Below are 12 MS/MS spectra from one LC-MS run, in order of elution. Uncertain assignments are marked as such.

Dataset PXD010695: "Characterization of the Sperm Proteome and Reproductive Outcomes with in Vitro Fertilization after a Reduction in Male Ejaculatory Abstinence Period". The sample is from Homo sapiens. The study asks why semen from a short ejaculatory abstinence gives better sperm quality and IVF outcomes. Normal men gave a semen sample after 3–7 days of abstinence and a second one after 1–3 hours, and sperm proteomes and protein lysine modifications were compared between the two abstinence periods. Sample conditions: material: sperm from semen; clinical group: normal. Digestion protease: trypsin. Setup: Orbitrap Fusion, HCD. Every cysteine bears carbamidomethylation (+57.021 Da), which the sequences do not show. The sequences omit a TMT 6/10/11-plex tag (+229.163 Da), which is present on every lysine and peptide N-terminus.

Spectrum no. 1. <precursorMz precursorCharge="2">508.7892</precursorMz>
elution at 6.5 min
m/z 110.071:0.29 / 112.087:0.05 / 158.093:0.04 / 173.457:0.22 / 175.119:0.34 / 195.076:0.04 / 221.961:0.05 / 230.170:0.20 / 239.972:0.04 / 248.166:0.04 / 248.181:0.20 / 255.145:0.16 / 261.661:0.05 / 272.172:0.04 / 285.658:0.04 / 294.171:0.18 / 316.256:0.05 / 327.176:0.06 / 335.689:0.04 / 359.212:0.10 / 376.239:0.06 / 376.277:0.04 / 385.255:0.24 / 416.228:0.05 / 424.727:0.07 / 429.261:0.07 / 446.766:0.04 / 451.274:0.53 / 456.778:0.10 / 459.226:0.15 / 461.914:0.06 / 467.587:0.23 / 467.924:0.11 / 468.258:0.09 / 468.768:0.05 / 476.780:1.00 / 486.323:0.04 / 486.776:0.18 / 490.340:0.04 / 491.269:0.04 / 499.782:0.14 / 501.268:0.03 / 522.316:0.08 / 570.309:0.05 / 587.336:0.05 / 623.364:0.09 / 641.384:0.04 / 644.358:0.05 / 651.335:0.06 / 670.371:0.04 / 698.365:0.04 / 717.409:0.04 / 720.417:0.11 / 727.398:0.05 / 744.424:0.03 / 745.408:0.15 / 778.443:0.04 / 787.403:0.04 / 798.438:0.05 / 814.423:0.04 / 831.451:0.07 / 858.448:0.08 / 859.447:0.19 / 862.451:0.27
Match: unassigned
Observed mass: 1015.564 Da

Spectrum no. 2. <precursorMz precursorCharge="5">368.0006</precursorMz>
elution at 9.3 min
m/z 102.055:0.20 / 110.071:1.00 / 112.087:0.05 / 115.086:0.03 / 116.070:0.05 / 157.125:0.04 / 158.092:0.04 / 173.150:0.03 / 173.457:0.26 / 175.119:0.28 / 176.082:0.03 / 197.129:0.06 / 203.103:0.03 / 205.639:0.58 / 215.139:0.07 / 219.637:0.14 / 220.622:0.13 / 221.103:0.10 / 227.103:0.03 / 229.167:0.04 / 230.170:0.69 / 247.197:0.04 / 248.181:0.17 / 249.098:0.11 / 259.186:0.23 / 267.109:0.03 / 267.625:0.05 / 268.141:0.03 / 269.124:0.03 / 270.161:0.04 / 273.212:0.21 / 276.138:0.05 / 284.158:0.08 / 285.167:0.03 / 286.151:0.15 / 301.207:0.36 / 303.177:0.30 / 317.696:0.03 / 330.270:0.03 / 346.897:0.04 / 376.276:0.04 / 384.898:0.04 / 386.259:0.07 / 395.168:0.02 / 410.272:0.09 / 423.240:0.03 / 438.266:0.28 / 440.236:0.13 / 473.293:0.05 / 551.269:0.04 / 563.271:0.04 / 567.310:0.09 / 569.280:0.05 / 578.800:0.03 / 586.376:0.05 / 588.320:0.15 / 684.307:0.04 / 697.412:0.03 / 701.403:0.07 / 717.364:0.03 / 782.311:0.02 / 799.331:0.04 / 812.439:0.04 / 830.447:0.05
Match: AHELKDDEHQR
Probability: 99%
Other candidates: none close
Bonds covered: 10 of 10
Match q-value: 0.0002
Observed mass: 1834.967 Da
Ions assigned:
mz,ion
102.06,imm(E)
110.07,imm(H)
112.09,imm(R-NH3)
158.09,y1-NH3
175.12,y1
219.64,b2(2+)
220.62,y3(2+)
230.17,cleaved tag
249.10,internal HE-H2O
267.11,internal HE
273.21,a1
276.14,y4-H2O(2+)
284.16,b3(2+)
285.17,y2-H2O
286.15,y2-NH3
301.21,b1
303.18,y2
384.90,b6(3+)
395.17,internal EHQ
410.27,a2
423.24,b7(3+)
438.27,b2
440.24,y3
473.29,internal KD
551.27,y4-H2O
567.31,b3
569.28,y4
578.80,y7(2+)
586.38,internal LKD
588.32,internal KDD
684.31,y5
701.40,internal LKDD
717.36,internal KDDE
782.31,y6-NH3
799.33,y6

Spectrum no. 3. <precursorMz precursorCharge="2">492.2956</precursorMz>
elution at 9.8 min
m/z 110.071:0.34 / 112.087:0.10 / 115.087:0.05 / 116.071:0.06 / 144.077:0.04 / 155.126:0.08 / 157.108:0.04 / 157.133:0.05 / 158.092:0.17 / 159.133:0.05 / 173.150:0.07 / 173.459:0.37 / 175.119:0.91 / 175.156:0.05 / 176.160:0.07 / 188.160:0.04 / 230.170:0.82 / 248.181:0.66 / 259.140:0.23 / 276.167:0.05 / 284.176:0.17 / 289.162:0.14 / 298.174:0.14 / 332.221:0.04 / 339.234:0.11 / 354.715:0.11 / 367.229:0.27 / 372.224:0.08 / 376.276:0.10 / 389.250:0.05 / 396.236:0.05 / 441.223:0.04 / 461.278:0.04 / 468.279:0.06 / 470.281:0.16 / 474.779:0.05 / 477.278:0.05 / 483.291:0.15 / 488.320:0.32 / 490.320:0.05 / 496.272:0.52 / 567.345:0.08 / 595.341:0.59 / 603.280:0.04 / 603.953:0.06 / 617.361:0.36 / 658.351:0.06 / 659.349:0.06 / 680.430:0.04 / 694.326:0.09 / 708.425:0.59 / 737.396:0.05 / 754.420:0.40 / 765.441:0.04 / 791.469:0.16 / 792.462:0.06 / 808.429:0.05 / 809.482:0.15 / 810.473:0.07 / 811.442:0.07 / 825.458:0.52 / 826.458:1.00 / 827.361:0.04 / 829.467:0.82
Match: unassigned
Observed mass: 982.577 Da

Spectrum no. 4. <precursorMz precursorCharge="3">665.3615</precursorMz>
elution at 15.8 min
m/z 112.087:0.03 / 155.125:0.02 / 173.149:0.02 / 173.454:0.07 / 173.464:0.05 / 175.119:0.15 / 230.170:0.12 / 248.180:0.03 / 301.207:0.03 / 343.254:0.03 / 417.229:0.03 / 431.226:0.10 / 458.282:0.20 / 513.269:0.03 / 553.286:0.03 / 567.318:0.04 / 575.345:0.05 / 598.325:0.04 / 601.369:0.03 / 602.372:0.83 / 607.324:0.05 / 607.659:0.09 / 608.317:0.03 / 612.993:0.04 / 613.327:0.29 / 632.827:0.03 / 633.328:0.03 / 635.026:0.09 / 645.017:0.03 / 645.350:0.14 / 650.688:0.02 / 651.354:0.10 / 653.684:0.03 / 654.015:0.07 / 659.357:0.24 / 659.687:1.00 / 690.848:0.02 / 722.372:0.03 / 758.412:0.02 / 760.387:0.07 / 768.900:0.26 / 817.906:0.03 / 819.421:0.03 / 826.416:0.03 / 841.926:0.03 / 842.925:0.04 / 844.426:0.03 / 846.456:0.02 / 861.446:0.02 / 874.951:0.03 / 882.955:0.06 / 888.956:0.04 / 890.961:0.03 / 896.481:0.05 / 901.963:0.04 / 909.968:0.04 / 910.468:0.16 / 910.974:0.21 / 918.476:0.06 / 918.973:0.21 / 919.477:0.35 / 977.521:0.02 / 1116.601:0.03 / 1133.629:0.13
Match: LDSCRPGFGKNER
Probability: 90%
Other candidates: none close
Bonds covered: 4 of 12
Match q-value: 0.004
Observed mass: 1993.063 Da
Ions assigned:
mz,ion
112.09,imm(R-NH3)
175.12,y1
230.17,cleaved tag
343.25,b1
431.23,b5(2+)
458.28,b2
567.32,y8(2+)
659.36,precursor-H2O(3+)
659.69,precursor-NH3(3+)
760.39,y11-NH3(2+)
768.90,y11(2+)
817.91,y12-NH3(2+)
826.42,y12(2+)
844.43,b5-NH3
861.45,b5
901.96,b12-NH3(2+)
1116.60,y8-NH3
1133.63,y8

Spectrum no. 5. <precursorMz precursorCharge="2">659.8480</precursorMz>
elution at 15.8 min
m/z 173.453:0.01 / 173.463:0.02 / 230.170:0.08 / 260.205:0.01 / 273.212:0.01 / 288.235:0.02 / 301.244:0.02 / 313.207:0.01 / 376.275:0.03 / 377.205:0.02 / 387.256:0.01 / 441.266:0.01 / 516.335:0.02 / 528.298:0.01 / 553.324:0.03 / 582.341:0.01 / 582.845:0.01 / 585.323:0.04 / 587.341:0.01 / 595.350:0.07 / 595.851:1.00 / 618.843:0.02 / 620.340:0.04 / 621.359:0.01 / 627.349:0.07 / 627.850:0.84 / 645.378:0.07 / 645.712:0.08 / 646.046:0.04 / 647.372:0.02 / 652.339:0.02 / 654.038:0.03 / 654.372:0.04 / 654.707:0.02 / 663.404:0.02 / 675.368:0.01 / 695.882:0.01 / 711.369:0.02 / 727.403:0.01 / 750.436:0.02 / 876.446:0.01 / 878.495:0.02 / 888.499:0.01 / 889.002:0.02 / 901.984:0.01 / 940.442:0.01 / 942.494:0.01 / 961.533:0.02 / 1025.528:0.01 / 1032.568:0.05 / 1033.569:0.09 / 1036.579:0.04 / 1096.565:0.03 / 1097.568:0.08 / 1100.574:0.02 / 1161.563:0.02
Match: M[Oxidation]QSFGM[Oxidation]K
Probability: 90%
Other candidates: none close
Bonds covered: 3 of 6
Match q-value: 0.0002
Observed mass: 1317.681 Da
Ions assigned:
mz,ion
230.17,cleaved tag
376.28,y1
377.21,b1
441.27,b2-CH4SO
516.34,y3-CH4SO
528.30,b3-CH4SO
627.85,precursor-CH4SO(2+)
663.40,y4-CH4SO
675.37,b4-CH4SO
727.40,y4
750.44,y5-CH4SO
878.50,y6-CH4SO
942.49,y6

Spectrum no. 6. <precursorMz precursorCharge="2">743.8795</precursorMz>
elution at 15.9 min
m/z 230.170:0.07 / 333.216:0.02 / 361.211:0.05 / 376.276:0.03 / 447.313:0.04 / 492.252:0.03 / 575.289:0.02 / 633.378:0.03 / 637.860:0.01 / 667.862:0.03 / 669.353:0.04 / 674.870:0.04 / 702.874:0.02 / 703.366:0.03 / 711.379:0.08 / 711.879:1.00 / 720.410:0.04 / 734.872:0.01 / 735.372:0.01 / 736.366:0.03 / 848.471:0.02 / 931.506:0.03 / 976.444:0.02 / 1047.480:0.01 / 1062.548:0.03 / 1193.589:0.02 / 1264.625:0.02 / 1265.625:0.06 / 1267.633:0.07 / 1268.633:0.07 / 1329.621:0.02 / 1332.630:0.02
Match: MMM[Oxidation]QSGEAK
Probability: 85%
Other candidates: none close
Bonds covered: 7 of 8
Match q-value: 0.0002
Observed mass: 1485.744 Da
Ions assigned:
mz,ion
230.17,cleaved tag
333.22,a1
361.21,b1
376.28,y1
447.31,y2
492.25,b2
575.29,b3-CH4SO
633.38,y4
711.88,precursor-CH4SO(2+)
720.41,y5
734.87,precursor-H2O(2+)
735.37,precursor-H2O(2+) 13C
848.47,y6
931.51,y7-CH4SO
976.44,b7-CH4SO
1047.48,b8-CH4SO
1062.55,y8-CH4SO

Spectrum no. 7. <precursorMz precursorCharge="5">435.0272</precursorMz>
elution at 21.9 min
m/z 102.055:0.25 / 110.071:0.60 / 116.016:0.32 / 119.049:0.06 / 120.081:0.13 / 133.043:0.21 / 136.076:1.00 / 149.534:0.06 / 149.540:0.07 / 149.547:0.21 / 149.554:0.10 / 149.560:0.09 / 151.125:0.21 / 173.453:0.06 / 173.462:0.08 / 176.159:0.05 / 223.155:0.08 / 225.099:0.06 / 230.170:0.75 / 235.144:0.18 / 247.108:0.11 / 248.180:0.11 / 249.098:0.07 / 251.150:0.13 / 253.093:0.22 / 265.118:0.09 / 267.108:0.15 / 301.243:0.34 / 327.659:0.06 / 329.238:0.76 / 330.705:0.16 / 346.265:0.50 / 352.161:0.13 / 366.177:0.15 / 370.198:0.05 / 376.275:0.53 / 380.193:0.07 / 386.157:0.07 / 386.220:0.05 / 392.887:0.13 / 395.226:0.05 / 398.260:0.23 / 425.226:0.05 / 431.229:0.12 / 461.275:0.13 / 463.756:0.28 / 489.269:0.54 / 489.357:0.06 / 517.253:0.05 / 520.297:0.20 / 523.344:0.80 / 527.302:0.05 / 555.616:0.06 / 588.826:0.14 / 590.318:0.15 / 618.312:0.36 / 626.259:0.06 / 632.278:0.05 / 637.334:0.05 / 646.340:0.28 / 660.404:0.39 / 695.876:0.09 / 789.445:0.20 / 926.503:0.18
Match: VCEYVDHLHEHFK
Probability: 99%
Other candidates: none close
Bonds covered: 12 of 12
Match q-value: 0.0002
Observed mass: 2170.100 Da
Ions assigned:
mz,ion
102.06,imm(E)
110.07,imm(H)
120.08,imm(F)
133.04,imm(C(cam))
136.08,imm(Y)
223.16,internal HL-CO
225.10,internal DH-CO
230.17,cleaved tag
249.10,internal HE-H2O
251.15,internal HL
253.09,internal DH
267.11,internal HE
301.24,a1
329.24,b1
330.71,y3(2+)
352.16,internal VDH
366.18,internal DHL
376.28,y1
380.19,internal LHE
386.22,y4-H2O(2+)
392.89,y7(3+)
395.23,y4(2+)
431.23,y8(3+)
461.28,a2
463.76,y5(2+)
489.27,b2
517.25,internal HLHE
520.30,y6(2+)
523.34,y2
588.83,y7(2+)
590.32,a3
618.31,b3
637.33,y8-H2O(2+)
646.34,y8(2+)
660.40,y3
695.88,y9(2+)
789.45,y4
926.50,y5

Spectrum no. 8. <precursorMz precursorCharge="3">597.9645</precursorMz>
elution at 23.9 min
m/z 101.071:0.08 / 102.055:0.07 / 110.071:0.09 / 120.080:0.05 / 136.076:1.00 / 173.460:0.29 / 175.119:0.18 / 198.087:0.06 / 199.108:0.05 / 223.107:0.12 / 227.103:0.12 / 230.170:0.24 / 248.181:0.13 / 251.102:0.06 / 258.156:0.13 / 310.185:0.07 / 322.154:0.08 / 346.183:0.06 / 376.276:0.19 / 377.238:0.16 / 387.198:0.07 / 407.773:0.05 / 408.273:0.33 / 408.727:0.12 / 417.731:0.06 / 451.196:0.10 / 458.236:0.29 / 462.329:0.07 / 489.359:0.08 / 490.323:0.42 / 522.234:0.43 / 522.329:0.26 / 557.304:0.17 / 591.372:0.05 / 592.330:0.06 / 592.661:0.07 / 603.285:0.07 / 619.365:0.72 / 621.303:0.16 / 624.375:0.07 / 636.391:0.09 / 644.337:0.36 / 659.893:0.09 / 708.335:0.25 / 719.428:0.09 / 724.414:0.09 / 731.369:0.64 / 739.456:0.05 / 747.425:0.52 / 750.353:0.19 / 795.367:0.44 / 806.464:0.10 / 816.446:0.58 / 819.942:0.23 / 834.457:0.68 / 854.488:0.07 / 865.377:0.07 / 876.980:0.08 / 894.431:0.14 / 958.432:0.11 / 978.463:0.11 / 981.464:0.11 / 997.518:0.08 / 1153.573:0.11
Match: FIEQSYSSVAEM[Oxidation]R
Probability: 99%
Other candidates: none close
Bonds covered: 12 of 12
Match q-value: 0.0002
Observed mass: 1790.872 Da
Ions assigned:
mz,ion
101.07,imm(Q)
102.06,imm(E)
120.08,imm(F)
136.08,imm(Y)
175.12,y1
223.11,internal SY-CO
230.17,cleaved tag
251.10,internal SY
258.16,y2-CH4SO
322.15,y2
377.24,b1
387.20,y3-CH4SO
451.20,y3
458.24,y4-CH4SO
462.33,a2
490.32,b2
522.23,y4
557.30,y5-CH4SO
591.37,a3
619.37,b3
621.30,y5
644.34,y6-CH4SO
708.34,y6
719.43,a4
731.37,y7-CH4SO
747.43,b4
795.37,y7
806.46,a5
816.45,b5-H2O
834.46,b5
894.43,y8-CH4SO
958.43,y8
981.46,y9-CH4SO
997.52,b6
1153.57,b8-H2O

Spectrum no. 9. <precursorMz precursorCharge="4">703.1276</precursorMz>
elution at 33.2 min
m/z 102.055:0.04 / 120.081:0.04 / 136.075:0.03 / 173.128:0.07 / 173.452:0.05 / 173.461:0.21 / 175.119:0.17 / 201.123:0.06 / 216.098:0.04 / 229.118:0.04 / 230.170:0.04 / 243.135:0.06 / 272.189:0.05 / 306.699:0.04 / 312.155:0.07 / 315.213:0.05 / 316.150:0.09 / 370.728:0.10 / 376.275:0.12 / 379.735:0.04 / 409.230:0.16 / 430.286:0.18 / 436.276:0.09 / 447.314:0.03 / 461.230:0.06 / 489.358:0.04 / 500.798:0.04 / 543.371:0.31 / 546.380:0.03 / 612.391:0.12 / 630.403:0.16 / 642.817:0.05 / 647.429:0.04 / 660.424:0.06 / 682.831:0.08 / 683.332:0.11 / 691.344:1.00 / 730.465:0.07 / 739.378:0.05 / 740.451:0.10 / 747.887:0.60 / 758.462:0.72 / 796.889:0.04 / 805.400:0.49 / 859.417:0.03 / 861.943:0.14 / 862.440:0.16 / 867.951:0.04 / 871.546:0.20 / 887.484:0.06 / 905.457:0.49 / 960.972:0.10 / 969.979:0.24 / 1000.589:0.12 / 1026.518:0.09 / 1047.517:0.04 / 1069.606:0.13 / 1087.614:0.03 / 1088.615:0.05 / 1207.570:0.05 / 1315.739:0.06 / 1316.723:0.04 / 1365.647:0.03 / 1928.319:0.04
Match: SLLSQLESLDLPGYCPLREPHR
Probability: 99%
Other candidates: none close
Bonds covered: 13 of 21
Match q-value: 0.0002
Observed mass: 2808.481 Da
Ions assigned:
mz,ion
102.06,imm(E)
136.08,imm(Y)
173.13,internal LS-CO
175.12,y1
201.12,internal LS
216.10,internal SQ
229.12,internal LD
230.17,cleaved tag
243.14,internal LE
316.15,internal SLD
409.23,y3
430.29,b2
461.23,y11(3+)
543.37,b3
612.39,b4-H2O
630.40,b4
642.82,y10(2+)
682.83,y11-NH3(2+)
683.33,y11-NH3(2+) 13C
691.34,y11(2+)
730.47,a5
739.38,y12-NH3(2+)
740.45,b5-H2O
747.89,y12(2+)
758.46,b5
796.89,y13-NH3(2+)
805.40,y13(2+)
861.94,y14(2+)
862.44,y14(2+) 13C
871.55,b6
887.48,y7-NH3
905.46,y15(2+)
960.97,y16-H2O(2+)
969.98,y16(2+)
1000.59,b7
1026.52,y17(2+)
1047.52,y8-NH3
1069.61,b8-H2O
1087.61,b8
1315.74,b10

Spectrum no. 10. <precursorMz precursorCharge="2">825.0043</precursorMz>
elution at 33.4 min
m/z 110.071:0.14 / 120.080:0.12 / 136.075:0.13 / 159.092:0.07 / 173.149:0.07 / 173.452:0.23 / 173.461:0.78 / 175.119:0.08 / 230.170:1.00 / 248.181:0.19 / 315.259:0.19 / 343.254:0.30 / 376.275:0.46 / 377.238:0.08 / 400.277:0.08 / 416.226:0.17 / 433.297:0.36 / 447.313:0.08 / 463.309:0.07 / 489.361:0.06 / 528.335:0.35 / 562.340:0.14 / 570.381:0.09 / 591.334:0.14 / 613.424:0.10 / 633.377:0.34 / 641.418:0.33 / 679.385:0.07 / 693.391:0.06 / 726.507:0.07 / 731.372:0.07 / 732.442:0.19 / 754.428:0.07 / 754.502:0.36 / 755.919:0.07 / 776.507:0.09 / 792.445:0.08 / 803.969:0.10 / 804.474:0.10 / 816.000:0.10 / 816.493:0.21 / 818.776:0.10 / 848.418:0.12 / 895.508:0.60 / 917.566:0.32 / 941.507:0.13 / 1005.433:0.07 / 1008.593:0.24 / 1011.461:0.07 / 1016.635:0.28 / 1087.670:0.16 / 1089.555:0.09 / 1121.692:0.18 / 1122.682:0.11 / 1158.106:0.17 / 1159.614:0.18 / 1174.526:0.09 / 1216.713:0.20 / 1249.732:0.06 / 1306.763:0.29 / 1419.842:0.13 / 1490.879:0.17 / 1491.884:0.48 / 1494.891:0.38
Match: IGQLIYVAEGK
Probability: 99%
Other candidates: none close
Bonds covered: 10 of 10
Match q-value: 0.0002
Observed mass: 1647.994 Da
Ions assigned:
mz,ion
136.08,imm(Y)
230.17,cleaved tag
315.26,a1
343.25,b1
376.28,y1
400.28,b2
433.30,y2
528.34,b3
562.34,y3
613.42,a4
633.38,y4
641.42,b4
726.51,a5
732.44,y5
754.50,b5
816.00,precursor-H2O(2+)
816.49,precursor-NH3(2+)
895.51,y6
917.57,b6
1008.59,y7
1016.64,b7
1087.67,b8
1216.71,b9
1249.73,y9
1306.76,y10

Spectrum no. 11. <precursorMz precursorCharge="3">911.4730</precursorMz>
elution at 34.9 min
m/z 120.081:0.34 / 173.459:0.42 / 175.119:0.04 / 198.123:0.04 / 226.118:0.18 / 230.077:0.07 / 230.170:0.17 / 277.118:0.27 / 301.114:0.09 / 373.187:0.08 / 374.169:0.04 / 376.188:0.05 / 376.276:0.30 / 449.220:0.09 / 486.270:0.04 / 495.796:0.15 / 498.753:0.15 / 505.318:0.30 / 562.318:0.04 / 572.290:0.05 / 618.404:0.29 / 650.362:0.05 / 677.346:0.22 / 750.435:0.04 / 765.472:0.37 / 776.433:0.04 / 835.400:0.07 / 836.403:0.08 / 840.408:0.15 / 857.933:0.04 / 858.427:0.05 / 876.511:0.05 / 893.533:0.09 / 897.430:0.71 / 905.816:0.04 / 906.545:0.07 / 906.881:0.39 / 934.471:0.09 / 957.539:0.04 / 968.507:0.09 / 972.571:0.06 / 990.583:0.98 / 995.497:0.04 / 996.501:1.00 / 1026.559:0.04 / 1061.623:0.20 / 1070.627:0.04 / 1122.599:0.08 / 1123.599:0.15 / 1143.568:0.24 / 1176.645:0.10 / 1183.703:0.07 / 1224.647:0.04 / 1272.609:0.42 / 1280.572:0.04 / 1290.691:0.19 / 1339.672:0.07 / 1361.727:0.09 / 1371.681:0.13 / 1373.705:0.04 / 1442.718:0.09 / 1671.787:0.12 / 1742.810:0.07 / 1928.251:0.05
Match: FNADYGVFEVANDAPQFLEK
Probability: 99%
Other candidates: none close
Bonds covered: 17 of 19
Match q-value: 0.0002
Observed mass: 2731.397 Da
Ions assigned:
mz,ion
120.08,imm(F)
198.12,internal PQ-CO
226.12,internal PQ
230.08,internal ND
230.17,cleaved tag
277.12,internal FE
301.11,internal NAD
373.19,internal PQF
376.19,internal VFE
376.28,y1
486.27,internal PQFL
495.80,y6(2+)
505.32,y2
562.32,b3
618.40,y3
677.35,b4
765.47,y4
840.41,b5
876.51,y5-NH3
893.53,y5
897.43,b6
968.51,a7
972.57,y6-H2O
990.58,y6
996.50,b7
1061.62,y7
1143.57,b8
1176.65,y8
1272.61,b9
1290.69,y9
1361.73,y10
1371.68,b10
1442.72,b11
1671.79,b13
1742.81,b14

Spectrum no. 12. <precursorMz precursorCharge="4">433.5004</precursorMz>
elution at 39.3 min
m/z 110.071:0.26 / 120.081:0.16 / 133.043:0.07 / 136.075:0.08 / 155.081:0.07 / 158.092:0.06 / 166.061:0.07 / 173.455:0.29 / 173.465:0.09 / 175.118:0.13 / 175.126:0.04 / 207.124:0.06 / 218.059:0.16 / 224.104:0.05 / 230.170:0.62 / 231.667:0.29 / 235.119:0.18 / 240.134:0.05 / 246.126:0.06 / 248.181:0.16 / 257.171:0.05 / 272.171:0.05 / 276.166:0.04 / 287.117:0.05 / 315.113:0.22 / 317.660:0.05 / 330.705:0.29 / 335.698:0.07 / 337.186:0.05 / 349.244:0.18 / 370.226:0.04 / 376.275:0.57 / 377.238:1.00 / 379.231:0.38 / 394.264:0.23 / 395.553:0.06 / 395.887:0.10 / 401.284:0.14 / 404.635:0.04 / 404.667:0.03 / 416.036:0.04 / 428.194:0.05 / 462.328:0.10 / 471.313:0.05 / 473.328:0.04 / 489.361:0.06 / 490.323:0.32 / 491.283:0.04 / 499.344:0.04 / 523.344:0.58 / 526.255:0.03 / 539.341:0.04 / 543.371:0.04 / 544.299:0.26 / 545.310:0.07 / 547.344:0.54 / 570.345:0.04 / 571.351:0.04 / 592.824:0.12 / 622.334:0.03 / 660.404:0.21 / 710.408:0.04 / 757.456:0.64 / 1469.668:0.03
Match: FIGPGCLPHFK
Probability: 99%
Other candidates: none close
Bonds covered: 8 of 10
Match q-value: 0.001
Observed mass: 1729.972 Da
Ions assigned:
mz,ion
110.07,imm(H)
120.08,imm(F)
133.04,imm(C(cam))
155.08,internal GP
207.12,internal PH-CO
218.06,internal GC
230.17,cleaved tag
235.12,internal PH
315.11,internal PGC
330.71,y3(2+)
349.24,a1
376.28,y1
377.24,b1
379.23,y4(2+)
395.55,y8(3+)
428.19,internal PGCL
462.33,a2
490.32,b2
523.34,y2
544.30,y7(2+)
547.34,b3
592.82,y8(2+)
660.40,y3
757.46,y4